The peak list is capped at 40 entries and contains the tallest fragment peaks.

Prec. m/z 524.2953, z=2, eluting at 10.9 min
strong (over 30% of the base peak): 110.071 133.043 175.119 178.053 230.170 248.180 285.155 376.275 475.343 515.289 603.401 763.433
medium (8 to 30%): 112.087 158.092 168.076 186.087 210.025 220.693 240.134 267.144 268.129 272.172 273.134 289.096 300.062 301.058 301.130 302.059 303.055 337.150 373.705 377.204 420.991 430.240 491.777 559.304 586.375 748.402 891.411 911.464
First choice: QGVC[+57.0215]QVK[+229.1629]
Estimated probability: 99%
Elemental formula: C41[13C]4H79N12[15N]O13S; Intensity explained: 54%; Bonds covered: 5 of 6; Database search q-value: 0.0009; Taxon: Oceanidesulfovibrio marinus; Measured neutral mass: 1046.576 Da; Stretches of unproven order: Q1-G2
What each peak is:
- immonium C(cam), 133.043
- a2, 158.092
- b2-18, 168.076
- b2, 186.087
- whole tag, 230.170
- b3-18, 267.144
- b3-17, 268.129
- b3, 285.155
- internal C[+57.0215]Q, 289.096
- y4-17^2, 373.705
- y1, 376.275
- y2, 475.343
- prec-18^2, 515.289
- y3-17, 586.375
- y3, 603.401
- y4, 763.433

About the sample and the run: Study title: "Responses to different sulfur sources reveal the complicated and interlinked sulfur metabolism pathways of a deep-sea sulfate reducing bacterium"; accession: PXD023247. The sample material stems from Oceanidesulfovibrio marinus. Sample conditions: run type: fraction series; strain: CS1; material: cells. The digestion used trypsin. Mass spectrometer Q Exactive Plus, fragmentation HCD.